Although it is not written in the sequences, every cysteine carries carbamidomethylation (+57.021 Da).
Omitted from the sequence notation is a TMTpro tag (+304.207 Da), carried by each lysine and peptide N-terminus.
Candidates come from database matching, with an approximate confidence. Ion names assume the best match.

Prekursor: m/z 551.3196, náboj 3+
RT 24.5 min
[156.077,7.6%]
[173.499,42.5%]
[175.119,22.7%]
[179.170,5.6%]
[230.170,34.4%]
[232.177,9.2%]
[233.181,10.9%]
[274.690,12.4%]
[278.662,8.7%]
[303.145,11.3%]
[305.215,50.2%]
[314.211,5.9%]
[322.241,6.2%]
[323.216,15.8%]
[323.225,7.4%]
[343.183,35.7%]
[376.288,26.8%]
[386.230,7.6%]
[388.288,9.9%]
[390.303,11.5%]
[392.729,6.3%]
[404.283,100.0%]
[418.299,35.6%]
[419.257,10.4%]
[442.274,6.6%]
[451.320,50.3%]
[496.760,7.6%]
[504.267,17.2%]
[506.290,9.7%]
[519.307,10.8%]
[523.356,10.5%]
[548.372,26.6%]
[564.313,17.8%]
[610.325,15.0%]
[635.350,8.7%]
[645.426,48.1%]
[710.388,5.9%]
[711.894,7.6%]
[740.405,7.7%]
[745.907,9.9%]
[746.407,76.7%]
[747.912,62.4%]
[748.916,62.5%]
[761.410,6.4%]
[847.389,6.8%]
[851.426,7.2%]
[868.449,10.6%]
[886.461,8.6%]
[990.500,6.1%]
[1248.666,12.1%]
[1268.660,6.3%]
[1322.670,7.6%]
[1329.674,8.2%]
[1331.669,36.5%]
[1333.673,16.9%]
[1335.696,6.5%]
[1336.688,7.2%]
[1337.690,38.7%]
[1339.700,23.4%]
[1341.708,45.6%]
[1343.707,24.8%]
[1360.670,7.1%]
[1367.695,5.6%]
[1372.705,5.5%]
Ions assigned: 274.690 = y2^2 | 305.215 = tag ion | 323.216 = y3^2 | 376.288 = a1 | 404.283 = b1 | 451.320 = y1 | 504.267 = b6^2 | 548.372 = y2 | 564.313 = b2 | 635.350 = b3 | 645.426 = y3 | 851.426 = b5 | 990.500 = b6-17 | 1248.666 = y8
Candidate: VCASERPPK
Assignment confidence: 99%
Other possibilities: -
PTMs: only the fixed ones
Chemical formula: C59[13C]14H124N16[15N]4O20S
Monoisotopic mass: 1650.9373 Da
Precursor error: -0.2 ppm
Backbone bonds with an ion: 7 of 8
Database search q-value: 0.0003
Protein's organism: Rattus norvegicus
Measured neutral mass: 1650.937 Da

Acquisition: Source species: Rattus norvegicus. Sample conditions: material: whole brain. Digestion enzyme: trypsin. Which instrument and fragmentation? Orbitrap Fusion and HCD.